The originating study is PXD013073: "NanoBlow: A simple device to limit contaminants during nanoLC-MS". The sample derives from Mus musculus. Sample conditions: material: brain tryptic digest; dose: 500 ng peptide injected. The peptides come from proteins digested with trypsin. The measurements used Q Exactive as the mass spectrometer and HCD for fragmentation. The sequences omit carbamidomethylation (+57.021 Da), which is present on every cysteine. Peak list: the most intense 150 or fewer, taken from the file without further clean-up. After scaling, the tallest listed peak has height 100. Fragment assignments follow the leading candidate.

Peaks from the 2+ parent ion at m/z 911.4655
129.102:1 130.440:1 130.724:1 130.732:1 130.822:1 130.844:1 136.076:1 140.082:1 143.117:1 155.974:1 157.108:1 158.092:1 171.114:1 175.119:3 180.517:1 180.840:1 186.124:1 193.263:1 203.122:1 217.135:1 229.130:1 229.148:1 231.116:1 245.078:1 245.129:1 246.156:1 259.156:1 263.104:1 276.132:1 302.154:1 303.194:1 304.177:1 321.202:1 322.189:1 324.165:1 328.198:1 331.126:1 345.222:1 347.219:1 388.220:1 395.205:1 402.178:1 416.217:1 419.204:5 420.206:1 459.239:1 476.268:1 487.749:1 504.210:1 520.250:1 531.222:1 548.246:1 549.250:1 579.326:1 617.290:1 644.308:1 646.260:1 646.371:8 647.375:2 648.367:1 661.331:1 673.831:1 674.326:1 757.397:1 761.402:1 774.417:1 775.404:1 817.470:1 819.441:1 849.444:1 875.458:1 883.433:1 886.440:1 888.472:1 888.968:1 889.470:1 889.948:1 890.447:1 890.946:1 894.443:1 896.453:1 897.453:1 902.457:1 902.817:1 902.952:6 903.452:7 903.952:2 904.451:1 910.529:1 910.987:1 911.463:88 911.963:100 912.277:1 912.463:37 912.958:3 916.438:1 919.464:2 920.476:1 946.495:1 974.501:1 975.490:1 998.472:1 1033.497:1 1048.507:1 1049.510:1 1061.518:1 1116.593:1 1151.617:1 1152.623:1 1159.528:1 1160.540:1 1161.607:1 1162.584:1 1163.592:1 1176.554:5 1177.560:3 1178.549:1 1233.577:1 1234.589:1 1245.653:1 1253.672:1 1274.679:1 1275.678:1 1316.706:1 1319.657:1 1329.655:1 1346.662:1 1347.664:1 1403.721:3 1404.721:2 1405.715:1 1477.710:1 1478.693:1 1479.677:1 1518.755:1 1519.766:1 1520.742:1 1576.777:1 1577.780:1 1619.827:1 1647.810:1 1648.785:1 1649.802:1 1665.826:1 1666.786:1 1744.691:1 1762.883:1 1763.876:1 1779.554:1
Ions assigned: 175.119: y1, 246.156: y2, 345.222: y3, 476.268: y4, 646.371: y6, 761.402: y7, 919.464: y9, 1048.507: y10, 1161.607: y11, 1274.679: y12, 1403.721: y13, 1518.755: y14, 1665.826: y15, 304.177: b2, 419.204: b3, 548.246: b4, 661.331: b5, 774.417: b6, 974.501: b8, 487.749: b8 2+, 1061.518: b9, 1176.554: b10, 1233.577: b11, 617.290: b11 2+, 1346.662: b12, 673.831: b12 2+, 1477.710: b13, 1576.777: b14, 1647.810: b15, 157.108: y1-H2O, 158.092: y1-NH3, 229.130: y2-NH3, 328.198: y3-NH3, 459.239: y4-NH3, 1648.785: y15-NH3, 402.178: b3-NH3, 531.222: b4-NH3, 644.308: b5-NH3, 757.397: b6-NH3, 886.440: b7-NH3, 1159.528: b10-NH3, 1329.655: b12-NH3, 520.250: a4, 946.495: a8, 902.457: parent-H2O 2+, 902.952: parent-NH3 2+, 911.463: parent 2+, 143.117: int. GI-CO, 171.114: int. GI, 203.122: int. MV-CO, 231.116: int. MV, 245.078: int. DE, 263.104: int. FD, 302.154: int. GIM, 331.126: int. ASDG, 420.206: b3 isotope, 549.250: b4 isotope, 647.375: y6 isotope, 903.452: parent-NH3 2+ isotope, 903.952: parent-NH3 2+ 2nd isotope, 904.451: parent-NH3 2+ 3rd isotope, 911.963: parent 2+ isotope, 912.463: parent 2+ 2nd isotope, 912.958: parent 2+ 3rd isotope, 1049.510: y10 isotope, 1160.540: b10-NH3 isotope, 1177.560: b10 isotope, 1234.589: b11 isotope, 1275.678: y12 isotope, 1347.664: b12 isotope, 1404.721: y13 isotope, 1405.715: y13 2nd isotope, 1519.766: y14 isotope, 1577.780: b14 isotope, 1649.802: y15-NH3 isotope
Leading candidate: RFDEILEASDGIMVAR - 0.99
PTMs: none; Elemental formula: C78H128N22O26S; Share of listed intensity explained: 95%; Cleavages seen: 15 of 15; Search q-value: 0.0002; Taxon: Mus musculus; Precursor neutral mass: 1820.916 Da; Stretches of unproven order: none